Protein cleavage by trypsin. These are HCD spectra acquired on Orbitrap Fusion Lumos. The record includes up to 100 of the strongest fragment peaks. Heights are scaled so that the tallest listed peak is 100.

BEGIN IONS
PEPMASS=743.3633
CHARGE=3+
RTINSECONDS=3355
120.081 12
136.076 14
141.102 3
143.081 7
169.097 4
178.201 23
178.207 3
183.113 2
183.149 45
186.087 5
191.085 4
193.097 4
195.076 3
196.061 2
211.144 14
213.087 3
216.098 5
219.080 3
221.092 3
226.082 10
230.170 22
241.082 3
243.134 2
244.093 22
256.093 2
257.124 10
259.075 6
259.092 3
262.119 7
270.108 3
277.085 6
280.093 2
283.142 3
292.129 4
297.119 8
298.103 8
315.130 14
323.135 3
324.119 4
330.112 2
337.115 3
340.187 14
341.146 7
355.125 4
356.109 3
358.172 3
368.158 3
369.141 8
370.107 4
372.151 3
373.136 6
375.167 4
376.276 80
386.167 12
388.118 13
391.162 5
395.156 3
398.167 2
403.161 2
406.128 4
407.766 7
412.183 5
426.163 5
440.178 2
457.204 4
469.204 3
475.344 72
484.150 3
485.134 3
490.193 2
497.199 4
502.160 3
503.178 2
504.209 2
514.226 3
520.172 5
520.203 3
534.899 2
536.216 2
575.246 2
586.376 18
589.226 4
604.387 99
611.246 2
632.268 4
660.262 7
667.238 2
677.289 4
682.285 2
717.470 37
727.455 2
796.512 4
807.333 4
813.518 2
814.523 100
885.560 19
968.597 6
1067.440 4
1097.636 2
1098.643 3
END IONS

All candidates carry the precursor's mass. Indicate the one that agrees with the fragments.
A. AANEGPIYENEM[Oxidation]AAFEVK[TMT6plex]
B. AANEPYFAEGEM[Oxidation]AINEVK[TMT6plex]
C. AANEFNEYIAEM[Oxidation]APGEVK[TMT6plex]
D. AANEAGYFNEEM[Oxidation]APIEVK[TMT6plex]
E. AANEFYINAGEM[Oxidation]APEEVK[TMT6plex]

Option D.

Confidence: 99%
Assigned peaks: Imm-F = 120.08 | Imm-Y = 136.08 | AP-CO internal = 141.10 | b2 = 143.08 | AP internal = 169.10 | PI-CO internal = 183.15 | AN internal = 186.09 | M[Oxidation]A-CO internal = 191.09 | GY-CO internal = 193.10 | PI internal = 211.14 | NE-CO internal = 216.10 | M[Oxidation]A internal = 219.08 | GY internal = 221.09 | NE-H2O internal = 226.08 | intact tag = 230.17 | EE-H2O internal = 241.08 | IE internal = 243.13 | NE internal = 244.09 | b3 = 257.12 | EM[Oxidation]-H2O internal = 259.08 | EE internal = 259.09 | FN internal = 262.12 | EM[Oxidation] internal = 277.09 | AGY internal = 292.13 | ANE-H2O internal = 297.12 | ANE internal = 315.13 | PIE internal = 340.19 | NEE-H2O internal = 355.13 | a4 = 358.17 | b4-H2O = 368.16 | b4-NH3 = 369.14 | NEAG internal = 372.15 | NEE internal = 373.14 | y1 = 376.28 | b4 = 386.17 | EEM[Oxidation]-H2O internal = 388.12 | FNE internal = 391.16 | EEM[Oxidation] internal = 406.13 | y5^2 = 407.77 | b5-NH3 = 440.18 | b5 = 457.20 | y2 = 475.34 | b6-NH3 = 497.20 | b6 = 514.23 | NEEM[Oxidation] internal = 520.17 | FNEE internal = 520.20 | y3-H2O = 586.38 | y3 = 604.39 | b7-NH3 = 660.26 | b7 = 677.29 | y4 = 717.47 | y5-H2O = 796.51 | b8-NH3 = 807.33 | y5 = 814.52 | y6 = 885.56 | y7-CH4SO = 968.60 | b10 = 1067.44 | y8-CH4SO = 1097.64 | y8-CH4SO 13C = 1098.64